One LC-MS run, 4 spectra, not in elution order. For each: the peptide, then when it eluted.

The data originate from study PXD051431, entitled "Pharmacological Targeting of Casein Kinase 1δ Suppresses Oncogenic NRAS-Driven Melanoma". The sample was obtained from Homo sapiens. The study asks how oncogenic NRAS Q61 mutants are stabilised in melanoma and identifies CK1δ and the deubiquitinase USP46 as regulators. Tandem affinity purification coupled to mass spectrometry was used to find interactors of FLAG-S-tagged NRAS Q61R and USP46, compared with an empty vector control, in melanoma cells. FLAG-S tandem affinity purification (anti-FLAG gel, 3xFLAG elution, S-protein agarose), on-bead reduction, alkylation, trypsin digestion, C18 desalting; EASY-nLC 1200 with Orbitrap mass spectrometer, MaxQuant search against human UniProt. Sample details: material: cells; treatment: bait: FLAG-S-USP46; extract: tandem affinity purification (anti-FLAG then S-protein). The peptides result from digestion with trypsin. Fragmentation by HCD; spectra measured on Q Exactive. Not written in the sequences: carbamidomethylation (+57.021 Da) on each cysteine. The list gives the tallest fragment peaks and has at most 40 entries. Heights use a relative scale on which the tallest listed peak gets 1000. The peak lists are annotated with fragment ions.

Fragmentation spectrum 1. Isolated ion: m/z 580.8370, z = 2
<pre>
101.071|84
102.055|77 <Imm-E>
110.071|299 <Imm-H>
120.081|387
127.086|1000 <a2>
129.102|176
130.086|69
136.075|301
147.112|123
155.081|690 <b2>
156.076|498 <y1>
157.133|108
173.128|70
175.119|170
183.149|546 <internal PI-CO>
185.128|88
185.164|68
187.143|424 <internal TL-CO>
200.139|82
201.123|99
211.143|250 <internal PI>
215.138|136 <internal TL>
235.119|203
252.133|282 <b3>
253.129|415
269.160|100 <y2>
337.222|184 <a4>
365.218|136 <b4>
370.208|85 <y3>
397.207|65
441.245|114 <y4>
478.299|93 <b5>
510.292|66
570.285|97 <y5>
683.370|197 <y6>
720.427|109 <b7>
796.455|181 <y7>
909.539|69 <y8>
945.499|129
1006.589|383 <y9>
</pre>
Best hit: GPPIILEATLH
ID confidence: 0.99
Recorded at 66.7 min

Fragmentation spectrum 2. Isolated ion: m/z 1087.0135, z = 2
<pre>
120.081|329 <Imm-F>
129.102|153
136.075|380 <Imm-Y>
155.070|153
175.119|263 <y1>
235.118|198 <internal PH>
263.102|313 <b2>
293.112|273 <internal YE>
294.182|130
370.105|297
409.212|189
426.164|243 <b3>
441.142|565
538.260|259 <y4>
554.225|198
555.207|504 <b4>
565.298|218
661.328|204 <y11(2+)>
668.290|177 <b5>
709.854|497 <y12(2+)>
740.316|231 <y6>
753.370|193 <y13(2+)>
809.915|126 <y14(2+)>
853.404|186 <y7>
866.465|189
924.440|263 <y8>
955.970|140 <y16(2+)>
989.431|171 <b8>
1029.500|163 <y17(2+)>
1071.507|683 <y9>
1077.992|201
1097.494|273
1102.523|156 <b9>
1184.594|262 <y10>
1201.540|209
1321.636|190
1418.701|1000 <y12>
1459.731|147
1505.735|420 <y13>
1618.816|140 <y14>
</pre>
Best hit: N[+0.9840]FYELSPHIFALSDEAYR
ID confidence: 0.99
Recorded at 79.1 min

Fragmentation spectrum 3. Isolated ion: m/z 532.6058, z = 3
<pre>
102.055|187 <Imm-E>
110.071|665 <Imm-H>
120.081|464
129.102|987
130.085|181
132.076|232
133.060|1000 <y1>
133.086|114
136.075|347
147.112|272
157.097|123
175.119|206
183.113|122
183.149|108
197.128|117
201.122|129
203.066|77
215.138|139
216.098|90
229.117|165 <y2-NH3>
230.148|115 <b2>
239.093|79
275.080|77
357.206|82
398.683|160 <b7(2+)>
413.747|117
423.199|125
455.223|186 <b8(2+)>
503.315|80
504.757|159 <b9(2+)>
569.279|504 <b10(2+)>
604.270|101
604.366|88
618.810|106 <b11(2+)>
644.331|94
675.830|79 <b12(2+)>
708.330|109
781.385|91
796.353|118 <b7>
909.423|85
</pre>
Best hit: TKENDAHLVEVNLN
ID confidence: 0.99
Recorded at 46.6 min

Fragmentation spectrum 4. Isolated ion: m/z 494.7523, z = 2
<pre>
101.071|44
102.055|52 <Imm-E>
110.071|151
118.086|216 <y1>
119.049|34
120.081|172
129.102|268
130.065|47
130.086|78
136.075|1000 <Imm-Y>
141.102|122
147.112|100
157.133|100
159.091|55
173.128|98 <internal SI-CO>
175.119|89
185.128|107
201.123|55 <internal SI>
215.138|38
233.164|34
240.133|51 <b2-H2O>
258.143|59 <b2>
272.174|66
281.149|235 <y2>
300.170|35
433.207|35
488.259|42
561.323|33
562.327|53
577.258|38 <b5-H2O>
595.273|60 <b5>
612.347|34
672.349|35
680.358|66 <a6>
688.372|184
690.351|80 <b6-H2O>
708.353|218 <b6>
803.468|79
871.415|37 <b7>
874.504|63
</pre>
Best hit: KESYSIYV
ID confidence: 0.98
Recorded at 52.3 min